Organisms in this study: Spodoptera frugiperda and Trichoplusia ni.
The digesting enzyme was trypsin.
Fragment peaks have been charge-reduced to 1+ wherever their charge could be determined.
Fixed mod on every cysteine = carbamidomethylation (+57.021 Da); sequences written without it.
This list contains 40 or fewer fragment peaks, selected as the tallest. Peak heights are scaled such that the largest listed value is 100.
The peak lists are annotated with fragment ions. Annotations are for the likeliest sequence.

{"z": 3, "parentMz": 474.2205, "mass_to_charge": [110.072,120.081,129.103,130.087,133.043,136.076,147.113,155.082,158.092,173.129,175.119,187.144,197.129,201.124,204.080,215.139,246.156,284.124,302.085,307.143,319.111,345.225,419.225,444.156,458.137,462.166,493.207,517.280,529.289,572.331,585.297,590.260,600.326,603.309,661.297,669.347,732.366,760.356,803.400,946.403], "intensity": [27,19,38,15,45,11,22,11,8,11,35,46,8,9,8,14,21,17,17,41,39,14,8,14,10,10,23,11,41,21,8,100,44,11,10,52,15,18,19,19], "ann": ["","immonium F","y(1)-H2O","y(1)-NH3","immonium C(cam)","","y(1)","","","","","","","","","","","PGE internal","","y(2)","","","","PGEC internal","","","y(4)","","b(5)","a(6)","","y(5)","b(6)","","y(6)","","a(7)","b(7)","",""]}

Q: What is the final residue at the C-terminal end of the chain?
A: It is lysine (K).

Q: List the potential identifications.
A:
- RPAFGACAPGECK (confidence 99%)

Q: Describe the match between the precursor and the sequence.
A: The calculated value is m/z 474.2202, and the resulting error is +0.7 ppm.

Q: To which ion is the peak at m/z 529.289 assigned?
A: At m/z 529.289 the ion is b(5), which denotes the first 5 residues (RPAFG), charge 1+.

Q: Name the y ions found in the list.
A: y1, y2, y4, y5 and y6.

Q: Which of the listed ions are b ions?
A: b5, b6 and b7.